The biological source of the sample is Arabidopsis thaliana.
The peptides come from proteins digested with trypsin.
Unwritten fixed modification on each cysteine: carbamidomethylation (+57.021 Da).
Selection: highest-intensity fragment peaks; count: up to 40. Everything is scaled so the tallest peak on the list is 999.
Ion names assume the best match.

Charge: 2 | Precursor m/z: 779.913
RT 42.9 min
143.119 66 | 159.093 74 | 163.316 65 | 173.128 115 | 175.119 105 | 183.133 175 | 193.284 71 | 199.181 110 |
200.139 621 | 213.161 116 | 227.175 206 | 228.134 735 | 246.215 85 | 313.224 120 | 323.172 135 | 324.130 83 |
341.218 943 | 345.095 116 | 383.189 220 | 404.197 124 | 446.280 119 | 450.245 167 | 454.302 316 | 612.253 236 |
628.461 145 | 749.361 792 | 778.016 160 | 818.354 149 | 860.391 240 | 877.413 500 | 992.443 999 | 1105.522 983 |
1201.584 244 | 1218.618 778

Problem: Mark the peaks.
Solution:
175.12  y1
450.25  y3
749.36  y6
877.41  y7
992.44  y8
1105.52  y9
1218.62  y10
228.13  b2
341.22  b3
454.30  b4
860.39  y7-NH3
1201.58  y10-NH3
200.14  a2
313.22  a3
199.18  internal IL-CO
227.18  internal IL

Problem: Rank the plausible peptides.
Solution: NILLIDQPSDFQR
Posterior probability: 99%

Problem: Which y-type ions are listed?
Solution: y1, y3, y6, y7, y8, y9 and y10.

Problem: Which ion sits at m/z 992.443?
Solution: m/z: 992.443 | Ion: y8 | Description: the last 8 residues (DQPSDFQR), charge 1+